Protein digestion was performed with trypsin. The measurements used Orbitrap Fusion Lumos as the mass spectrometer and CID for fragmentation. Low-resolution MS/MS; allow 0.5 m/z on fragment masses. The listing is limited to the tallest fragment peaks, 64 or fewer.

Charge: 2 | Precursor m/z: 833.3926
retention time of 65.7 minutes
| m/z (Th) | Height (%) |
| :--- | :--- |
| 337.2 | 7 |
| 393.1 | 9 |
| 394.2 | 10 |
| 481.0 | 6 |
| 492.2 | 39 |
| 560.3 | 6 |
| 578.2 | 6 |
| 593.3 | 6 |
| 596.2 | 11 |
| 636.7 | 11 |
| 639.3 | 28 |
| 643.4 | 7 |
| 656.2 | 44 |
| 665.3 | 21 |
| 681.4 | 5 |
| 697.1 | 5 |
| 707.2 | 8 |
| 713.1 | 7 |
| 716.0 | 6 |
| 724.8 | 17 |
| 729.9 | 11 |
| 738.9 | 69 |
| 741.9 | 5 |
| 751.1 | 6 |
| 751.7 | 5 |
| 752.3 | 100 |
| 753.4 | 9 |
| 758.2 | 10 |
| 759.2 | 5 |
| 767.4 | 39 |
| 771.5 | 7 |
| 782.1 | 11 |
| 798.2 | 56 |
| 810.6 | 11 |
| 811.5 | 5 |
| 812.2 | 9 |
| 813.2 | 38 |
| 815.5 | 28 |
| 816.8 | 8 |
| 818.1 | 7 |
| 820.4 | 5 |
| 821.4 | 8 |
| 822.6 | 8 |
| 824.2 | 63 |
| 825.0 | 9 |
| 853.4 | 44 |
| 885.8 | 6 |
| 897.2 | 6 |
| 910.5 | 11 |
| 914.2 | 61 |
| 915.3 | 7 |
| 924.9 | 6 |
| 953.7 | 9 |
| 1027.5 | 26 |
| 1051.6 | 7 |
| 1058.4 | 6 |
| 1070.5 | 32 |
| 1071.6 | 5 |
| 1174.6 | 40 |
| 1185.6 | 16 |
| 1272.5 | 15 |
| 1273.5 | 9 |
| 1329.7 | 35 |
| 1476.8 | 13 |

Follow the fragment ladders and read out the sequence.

Precursor (2+) at m/z 833.3926: neutral mass 1664.771 Da.

y series, read from the C-terminus, beginning at water plus a proton (19.018):
y(n) 337.2: +318.2 = residues not identified by this step
y(n) 394.2: +57.0 = G
y(n) 481.0: +86.8 = S
y(n) 596.2: +115.2 = D
y(n) 813.2: +217.0 = a gap, perhaps C(+57.02) + G
y(n) 914.2: +101.0 = T
y(n) 1027.5: +113.3 = L/I
y(n) 1174.6: +147.1 = F
The whole peptide (MH+) lies 491.2 above the last y ion, matching a gap, perhaps D + F, or D + M(+15.99), or M + M, or V + Y, after taking off the terminal +229.16

Here is the b series, read from the N-terminus and starting from a proton (1.007):
b1 393.1: +392.1 = Y with the terminal +229.16
b2 492.2: +99.1 = V
b3 639.3: +147.1 = F
b4 752.3: +113.0 = L/I
b5 853.4: +101.1 = T
b6 910.5: +57.1 = G
b7 1070.5: +160.0 = C(+57.02)
b8 1185.6: +115.1 = D
b9 1272.5: +86.9 = S
b10 1329.7: +57.2 = G
b11 1476.8: +147.1 = F
From: last b ion; to: whole peptide (MH+ - H2O); difference: 171.0 = a gap, perhaps G + N

Together the steps give (tmt)-YVFLTGC(cam)DSGF[gap 171.0], with each open stretch written as its mass. Leu and Ile weigh the same, so both are written L.

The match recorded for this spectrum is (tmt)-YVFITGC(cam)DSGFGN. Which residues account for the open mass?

The gap of 171.0 is GN, calculated 171.064.
Peptide mass: 1664.771 Da (calculated).

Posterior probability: 99%
Peak annotations: 337.2 -> y3, 393.1 -> b1, 394.2 -> y4, 481.0 -> y5, 492.2 -> b2, 578.2 -> y6-H2O, 596.2 -> y6, 639.3 -> b3, 752.3 -> b4, 753.4 -> b4 M+1, 813.2 -> y8, 824.2 -> parent-H2O²⁺, 853.4 -> b5, 897.2 -> y9-NH3, 910.5 -> b6, 914.2 -> y9, 915.3 -> y9 M+1, 1027.5 -> y10, 1070.5 -> b7, 1071.6 -> b7 M+1, 1174.6 -> y11, 1185.6 -> b8, 1272.5 -> b9, 1329.7 -> b10, 1476.8 -> b11